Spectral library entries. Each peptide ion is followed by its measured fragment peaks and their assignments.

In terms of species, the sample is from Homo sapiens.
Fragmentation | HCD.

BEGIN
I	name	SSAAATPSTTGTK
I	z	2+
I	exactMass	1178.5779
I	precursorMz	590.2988
m/z | Rel. Int. | assignment
115.087 | 3 | int. AA-CO
129.066 | 3 | 
143.082 | 7 | int. AA
147.077 | 6 | a2
157.061 | 17 | b2-H2O
159.077 | 3 | int. SA
173.093 | 3 | int. AT
175.073 | 11 | b2
183.077 | 6 | 
201.088 | 1 | 
212.104 | 1 | int. SAA-H2O
214.119 | 5 | int. AAA
228.099 | 48 | b3-H2O
230.114 | 5 | int. SAA
244.130 | 3 | int. AAT
246.110 | 31 | b3
254.115 | 3 | 
270.146 | 1 | int. ATP
272.125 | 5 | 
281.125 | 3 | 
283.141 | 2 | 
289.152 | 4 | a4
297.157 | 1 | 
299.136 | 10 | b4-H2O
305.183 | 5 | y3
315.167 | 5 | int. AAAT
317.147 | 19 | b4
342.177 | 3 | 
343.163 | 5 | 
346.187 | 3 | y7++
352.163 | 3 | 
360.188 | 2 | a5
366.182 | 2 | 
370.172 | 7 | b5-H2O
387.705 | 5 | y8-H2O++
388.181 | 7 | b5
396.711 | 3 | y8++
400.184 | 4 | 
406.231 | 6 | y4
423.225 | 8 | y9-H2O++
426.200 | 1 | 
435.199 | 2 | 
444.211 | 2 | int. PSTTG
453.211 | 7 | 
458.743 | 5 | y10-H2O++
471.220 | 8 | b6-H2O
489.233 | 2 | b6
494.259 | 7 | y11-H2O++
507.282 | 7 | y5
537.775 | 1 | y12-H2O++
545.259 | 1 | int. PSTTGT
581.295 | 8 | prec-H2O++
594.313 | 6 | y6
673.354 | 7 | y7-H2O
691.365 | 100 | y7
748.390 | 4 | 
774.396 | 4 | y8-H2O
792.413 | 51 | y8
845.441 | 15 | y9-H2O
863.451 | 54 | y9
916.471 | 6 | y10-H2O
934.490 | 30 | y10
987.522 | 3 | y11-H2O
1005.528 | 9 | y11
END
Estimated confidence: very high, 99%

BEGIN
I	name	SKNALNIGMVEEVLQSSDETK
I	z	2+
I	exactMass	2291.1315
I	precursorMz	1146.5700
m/z | Rel. Int. | assignment
129.103 | 12 | y1-H2O
187.144 | 8 | 
216.134 | 15 | b2
248.160 | 12 | y2
257.125 | 6 | 
299.171 | 10 | int. NAL
313.152 | 5 | b3-NH3
330.178 | 9 | b3
342.177 | 9 | 
359.196 | 7 | y3-H2O
377.205 | 9 | y3
401.215 | 16 | b4
413.216 | 8 | int. NALN
438.236 | 5 | 
455.263 | 8 | 
486.305 | 9 | a5
492.232 | 8 | y4
497.275 | 6 | b5-NH3
514.300 | 26 | b5
527.245 | 5 | 
566.293 | 5 | 
579.260 | 14 | y5
583.320 | 5 | 
593.307 | 5 | 
594.288 | 5 | 
611.318 | 17 | b6-NH3
628.341 | 15 | b6
666.294 | 37 | y6
713.432 | 9 | a7
724.400 | 16 | b7-NH3
741.428 | 38 | b7
758.376 | 6 | 
776.343 | 5 | y7-H2O
777.325 | 12 | y7-NH3
794.356 | 25 | y7
801.417 | 6 | 
907.438 | 39 | y8
929.488 | 12 | b9
1006.509 | 19 | y9
1028.560 | 14 | b10
1084.613 | 10 | 
1129.059 | 6 | 
1135.546 | 12 | y10
1137.575 | 14 | prec-H2O++
1138.059 | 29 | prec-NH3++
1157.589 | 7 | b11
1246.611 | 6 | 
1254.668 | 15 | 
1264.594 | 31 | y11
1286.637 | 7 | b12
1328.689 | 6 | 
1363.661 | 21 | y12
1385.706 | 11 | b13
1494.698 | 17 | y13
1498.787 | 9 | b14
1533.711 | 5 | y14-H2O
1551.725 | 100 | y14
1563.819 | 6 | 
1626.847 | 7 | b15
1664.802 | 26 | y15
1778.850 | 35 | y16
1891.944 | 14 | y17
1963.013 | 8 | 
1963.961 | 6 | 
END
Estimated confidence: high, 90%